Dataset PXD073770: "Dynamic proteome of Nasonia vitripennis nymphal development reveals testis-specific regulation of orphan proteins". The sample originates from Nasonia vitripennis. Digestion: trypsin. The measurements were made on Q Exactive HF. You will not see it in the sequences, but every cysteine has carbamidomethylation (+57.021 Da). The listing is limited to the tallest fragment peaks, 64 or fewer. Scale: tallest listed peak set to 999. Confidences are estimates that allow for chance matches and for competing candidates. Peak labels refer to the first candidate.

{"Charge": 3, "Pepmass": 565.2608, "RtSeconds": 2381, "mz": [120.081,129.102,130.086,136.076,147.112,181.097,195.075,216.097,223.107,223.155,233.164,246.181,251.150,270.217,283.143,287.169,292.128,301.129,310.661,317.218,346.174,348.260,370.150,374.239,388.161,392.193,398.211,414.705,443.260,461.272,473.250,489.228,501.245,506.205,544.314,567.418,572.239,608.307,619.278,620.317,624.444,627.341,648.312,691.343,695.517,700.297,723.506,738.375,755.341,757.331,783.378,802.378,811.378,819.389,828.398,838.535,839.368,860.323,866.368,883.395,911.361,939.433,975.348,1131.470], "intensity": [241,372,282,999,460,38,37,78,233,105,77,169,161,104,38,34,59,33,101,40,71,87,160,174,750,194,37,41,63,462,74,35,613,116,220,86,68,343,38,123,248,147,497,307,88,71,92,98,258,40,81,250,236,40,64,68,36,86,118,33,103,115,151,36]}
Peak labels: 147.112 = y1 | 246.181 = y2 | 317.218 = y3 | 374.239 = y4 | 461.272 = y5 | 608.307 = y6 | 755.341 = y7 | 883.395 = y8 | 388.161 = b3 | 501.245 = b4 | 648.312 = b5 | 811.378 = b6 | 939.433 = b7 | 129.102 = y1-18 | 130.086 = y1-17 | 443.260 = y5-18 | 691.343 = y7-64 | 866.368 = y8-17 | 370.150 = b3-18 | 223.107 = a2 | 473.250 = a4 | 620.317 = a5 | 783.378 = a6 | 216.097 = internal SGA | 223.155 = internal HI-28 | 251.150 = internal HI | 292.128 = internal YQ | 301.129 = internal YH | 120.081 = imm F | 136.076 = imm Y
Best match: SYHIFYQM[Oxidation]M[Oxidation]SGAVK
Match probability: 99%
Modifications: oxidation on M8 and oxidation on M9; Chemical formula: C76H112N18O22S2; Theoretical neutral mass: 1692.7640 Da; Precursor mass error: -2.0 ppm; Share of listed intensity explained: 71%; Cleavages seen: 11 of 13; Order taken from the database: S1-H3